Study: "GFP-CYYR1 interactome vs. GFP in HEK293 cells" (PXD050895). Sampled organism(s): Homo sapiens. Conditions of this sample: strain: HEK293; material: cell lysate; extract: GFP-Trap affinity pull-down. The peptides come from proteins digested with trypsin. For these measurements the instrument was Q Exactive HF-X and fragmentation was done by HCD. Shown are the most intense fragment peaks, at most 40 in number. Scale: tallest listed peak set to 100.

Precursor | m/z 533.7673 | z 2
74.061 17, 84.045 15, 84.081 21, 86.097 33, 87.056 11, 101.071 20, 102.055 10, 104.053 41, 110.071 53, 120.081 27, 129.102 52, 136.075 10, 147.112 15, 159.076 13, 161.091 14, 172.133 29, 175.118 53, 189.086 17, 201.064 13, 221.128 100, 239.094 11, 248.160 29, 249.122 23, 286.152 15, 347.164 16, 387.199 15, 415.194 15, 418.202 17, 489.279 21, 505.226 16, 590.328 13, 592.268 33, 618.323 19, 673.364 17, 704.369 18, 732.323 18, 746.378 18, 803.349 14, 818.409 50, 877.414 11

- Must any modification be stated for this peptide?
  No.

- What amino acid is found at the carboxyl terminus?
  Arginine, i.e. R.

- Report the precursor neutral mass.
  First m/z − 1.00728, then × 2: 1065.520 Da.

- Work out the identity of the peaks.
  y1 +R 175.12
y4 +SNL 489.28
y5 +T 590.33
y6 +N 704.37
y7 +N 818.41
b2 +TF 249.12
a1 74.06
a2 221.13
immonium L/I 86.10
immonium N 87.06
immonium F 120.08

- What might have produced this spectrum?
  {"TFNNTSNLR": 0.99}

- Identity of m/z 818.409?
  m/z 818.409 corresponds to y7, i.e. the last 7 residues (NNTSNLR), charge 1+.

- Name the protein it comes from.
  Zinc finger protein 691 (ZNF691, Q5VV52), residues 123 to 131.